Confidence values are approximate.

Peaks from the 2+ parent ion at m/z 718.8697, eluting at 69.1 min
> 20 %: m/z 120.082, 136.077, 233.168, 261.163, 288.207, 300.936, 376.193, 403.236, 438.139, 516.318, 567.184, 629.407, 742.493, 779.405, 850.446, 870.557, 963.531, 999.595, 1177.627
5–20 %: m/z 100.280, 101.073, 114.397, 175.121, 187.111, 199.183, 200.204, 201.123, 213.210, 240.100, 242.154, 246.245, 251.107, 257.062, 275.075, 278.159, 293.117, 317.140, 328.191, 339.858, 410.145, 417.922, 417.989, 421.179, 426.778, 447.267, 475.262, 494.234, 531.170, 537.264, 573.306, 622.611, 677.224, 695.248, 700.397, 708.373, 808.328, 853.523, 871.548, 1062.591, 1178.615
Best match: [+27.9949]-MDYEQLLIDLR, 85%
Modified residues: formylation on the N-terminus | Chemical formula: C63H101N15O21S | Theoretical neutral mass: 1435.7017 Da | Error: +16.1 ppm | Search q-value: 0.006 | Precursor neutral mass: 1435.725 Da
Peak labels:
136.077	imm Y
288.207	y2
629.407	y5
403.236	y3
567.184	b4
870.557	y7
742.493	y6
516.318	y4
438.139	b3
999.595	y8
293.117	int(YE)
410.145	a3
175.121	y1
808.328	b6
695.248	b5
853.523	y7-NH3
257.062	b2-H2O
101.073	imm Q
242.154	int(QL)
421.179	int(YEQ)
275.075	b2
426.778	y7-H2O²⁺

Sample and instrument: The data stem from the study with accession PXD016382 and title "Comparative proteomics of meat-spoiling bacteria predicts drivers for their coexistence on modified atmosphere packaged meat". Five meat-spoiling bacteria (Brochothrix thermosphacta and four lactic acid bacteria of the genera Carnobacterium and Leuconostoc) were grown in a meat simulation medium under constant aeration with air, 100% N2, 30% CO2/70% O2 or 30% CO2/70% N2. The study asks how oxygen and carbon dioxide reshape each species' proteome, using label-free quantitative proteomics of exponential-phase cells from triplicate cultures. Recorded for this sample: material: bacterial cells; medium: meat simulation medium; time: exponential growth phase. The proteins underwent trypsin digestion. The peptide ions were fragmented by HCD; the mass spectrometer was Q Exactive HF-X.